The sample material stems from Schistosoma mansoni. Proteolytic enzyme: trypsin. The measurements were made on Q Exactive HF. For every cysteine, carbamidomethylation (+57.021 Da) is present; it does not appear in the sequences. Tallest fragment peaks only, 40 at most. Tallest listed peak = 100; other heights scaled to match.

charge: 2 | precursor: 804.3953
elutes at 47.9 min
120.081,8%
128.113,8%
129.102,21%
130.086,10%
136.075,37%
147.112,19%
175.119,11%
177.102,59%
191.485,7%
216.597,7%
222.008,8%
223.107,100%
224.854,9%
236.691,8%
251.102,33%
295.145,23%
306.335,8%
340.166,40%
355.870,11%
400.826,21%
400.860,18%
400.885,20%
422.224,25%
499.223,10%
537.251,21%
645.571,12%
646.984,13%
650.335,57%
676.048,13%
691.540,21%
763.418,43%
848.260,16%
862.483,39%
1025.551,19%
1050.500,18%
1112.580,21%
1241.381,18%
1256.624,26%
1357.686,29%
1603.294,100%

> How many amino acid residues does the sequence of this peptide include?
15 residues long.

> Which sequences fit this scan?
1. SYTGSSYVLIDSTSK [99%]

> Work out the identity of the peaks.
129.10 -> y1-H2O | 130.09 -> y1-NH3 | 136.08 -> immonium Y | 147.11 -> y1 | 223.11 -> a2 | 251.10 -> b2 | 422.22 -> y4 | 537.25 -> y5 | 650.34 -> y6 | 763.42 -> y7 | 862.48 -> y8 | 1025.55 -> y9 | 1112.58 -> y10 | 1357.69 -> y13

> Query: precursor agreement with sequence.
Taking 804.3936 as the calculated m/z, the error equals +2.1 ppm.

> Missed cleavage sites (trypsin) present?
Count: 0.

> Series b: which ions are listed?
b2.

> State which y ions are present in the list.
y1, y4, y5, y6, y7, y8, y9, y10 and y13.